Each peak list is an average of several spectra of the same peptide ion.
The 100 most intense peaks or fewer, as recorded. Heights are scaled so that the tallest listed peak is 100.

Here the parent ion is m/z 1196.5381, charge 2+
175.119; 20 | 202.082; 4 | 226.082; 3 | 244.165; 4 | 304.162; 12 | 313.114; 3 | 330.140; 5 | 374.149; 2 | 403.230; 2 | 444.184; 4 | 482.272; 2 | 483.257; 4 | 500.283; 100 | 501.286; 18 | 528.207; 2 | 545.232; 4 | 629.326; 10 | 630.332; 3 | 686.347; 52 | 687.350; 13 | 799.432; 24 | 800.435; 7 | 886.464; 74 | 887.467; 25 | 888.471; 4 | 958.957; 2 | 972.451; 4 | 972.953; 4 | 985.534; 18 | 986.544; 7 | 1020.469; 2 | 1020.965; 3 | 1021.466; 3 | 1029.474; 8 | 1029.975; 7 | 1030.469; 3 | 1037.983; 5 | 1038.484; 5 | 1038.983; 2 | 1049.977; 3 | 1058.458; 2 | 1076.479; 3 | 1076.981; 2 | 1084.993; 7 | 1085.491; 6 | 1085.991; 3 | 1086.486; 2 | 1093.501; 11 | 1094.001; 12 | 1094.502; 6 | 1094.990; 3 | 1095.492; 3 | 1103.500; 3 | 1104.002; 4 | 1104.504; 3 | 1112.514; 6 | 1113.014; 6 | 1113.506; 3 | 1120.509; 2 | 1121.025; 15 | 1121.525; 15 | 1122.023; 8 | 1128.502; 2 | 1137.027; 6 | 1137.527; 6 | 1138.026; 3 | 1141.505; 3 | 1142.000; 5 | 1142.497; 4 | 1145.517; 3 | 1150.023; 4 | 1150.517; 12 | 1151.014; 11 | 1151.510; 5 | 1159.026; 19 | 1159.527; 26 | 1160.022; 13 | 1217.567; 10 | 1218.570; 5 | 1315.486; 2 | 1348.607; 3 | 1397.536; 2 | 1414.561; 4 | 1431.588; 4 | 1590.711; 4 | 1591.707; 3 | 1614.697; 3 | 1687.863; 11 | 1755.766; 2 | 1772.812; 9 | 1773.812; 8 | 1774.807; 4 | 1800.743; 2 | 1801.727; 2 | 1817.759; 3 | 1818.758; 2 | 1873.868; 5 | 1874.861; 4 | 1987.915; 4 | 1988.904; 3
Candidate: SNQNTCINQM(ox)PC(cam)VSLGEPVER (99%)
Mods: oxidation on M10 and carbamidomethylation on C12
Explained intensity: 50%
Bonds covered: 13 of 20
Protein match: DNA-directed RNA polymerase subunit beta (rpoB, P0A8V2)
Position in protein: 759-779
Taxon: Escherichia coli
Peak identities: 500.283 y4, 886.464 y8, 686.347 y6, 887.467 y8 isotope, 799.432 y7, 175.119 y1, 501.286 y4 isotope, 985.534 y9, 687.350 y6 isotope, 304.162 y2, 629.326 y5, 800.435 y7 isotope, 986.544 y9 isotope, 330.140 b3, 483.257 y4-17, 545.232 b5, 202.082 b2, 888.471 y8 2nd isotope, 444.184 b4, 313.114 b3-17, 630.332 y5 isotope, 528.207 b5-17, 482.272 y4-18, 403.230 y3

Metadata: The sample analysed here came from Escherichia coli. Peptides were fragmented with HCD.